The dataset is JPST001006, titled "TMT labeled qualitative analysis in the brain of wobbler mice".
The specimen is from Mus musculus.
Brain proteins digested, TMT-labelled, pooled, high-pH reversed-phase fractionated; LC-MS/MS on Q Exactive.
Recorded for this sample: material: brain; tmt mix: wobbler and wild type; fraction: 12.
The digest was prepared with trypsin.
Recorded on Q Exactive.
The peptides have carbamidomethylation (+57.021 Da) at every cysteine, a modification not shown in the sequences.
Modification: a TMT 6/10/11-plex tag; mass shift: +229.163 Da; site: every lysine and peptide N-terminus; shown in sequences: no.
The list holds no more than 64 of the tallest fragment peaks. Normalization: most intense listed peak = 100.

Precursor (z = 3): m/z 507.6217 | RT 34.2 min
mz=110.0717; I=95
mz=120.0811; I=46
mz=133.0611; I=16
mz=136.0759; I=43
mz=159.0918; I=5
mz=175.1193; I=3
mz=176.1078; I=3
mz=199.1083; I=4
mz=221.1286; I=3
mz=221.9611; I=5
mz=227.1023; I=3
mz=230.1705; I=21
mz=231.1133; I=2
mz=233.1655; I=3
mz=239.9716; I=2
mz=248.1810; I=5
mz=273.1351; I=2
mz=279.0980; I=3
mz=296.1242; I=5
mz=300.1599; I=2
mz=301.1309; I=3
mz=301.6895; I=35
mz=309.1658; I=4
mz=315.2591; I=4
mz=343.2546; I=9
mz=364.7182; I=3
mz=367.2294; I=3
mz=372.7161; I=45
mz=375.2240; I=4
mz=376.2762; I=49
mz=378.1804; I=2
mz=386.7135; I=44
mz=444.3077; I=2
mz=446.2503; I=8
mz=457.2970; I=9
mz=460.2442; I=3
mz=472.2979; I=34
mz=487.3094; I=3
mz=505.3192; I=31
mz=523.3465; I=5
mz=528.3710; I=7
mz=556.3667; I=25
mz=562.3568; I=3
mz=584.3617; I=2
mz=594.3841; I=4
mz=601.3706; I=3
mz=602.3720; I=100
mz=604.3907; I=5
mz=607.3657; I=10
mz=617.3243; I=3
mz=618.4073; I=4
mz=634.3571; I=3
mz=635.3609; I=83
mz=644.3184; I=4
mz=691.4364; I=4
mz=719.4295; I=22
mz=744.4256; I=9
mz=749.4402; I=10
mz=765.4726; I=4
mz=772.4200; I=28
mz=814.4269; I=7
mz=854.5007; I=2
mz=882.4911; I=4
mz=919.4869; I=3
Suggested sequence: LEYHFPEK 99%
PTMs: only the fixed ones; Molecular formula: C67[13C]8H111N13[15N]2O18; Monoisotopic mass: 1519.8441 Da; Bond coverage: 7 of 7; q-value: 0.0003; Observed mass: 1519.843 Da; Residues whose order the peaks leave open: none
Fragment assignments: 602.3720 [y3]; 110.0717 [imm(H)]; 635.3609 [b3]; 376.2762 [y1]; 120.0811 [imm(F)]; 386.7135 [b4^2]; 136.0759 [imm(Y)]; 301.6895 [y3^2]; 472.2979 [b2]; 505.3192 [y2]; 772.4200 [b4]; 230.1705 [whole tag]; 607.3657 [a3]; 749.4402 [y4]; 343.2546 [b1]; 744.4256 [a4]; 375.2240 [y4^2]; 199.1083 [internal-PE-CO]; 315.2591 [a1]; 460.2442 [b5^2]; 919.4869 [b5]; 487.3094 [y2-H2O]; 227.1023 [internal-PE]; 301.1309 [internal-YH]; 273.1351 [internal-YH-CO]; 584.3617 [y3-H2O]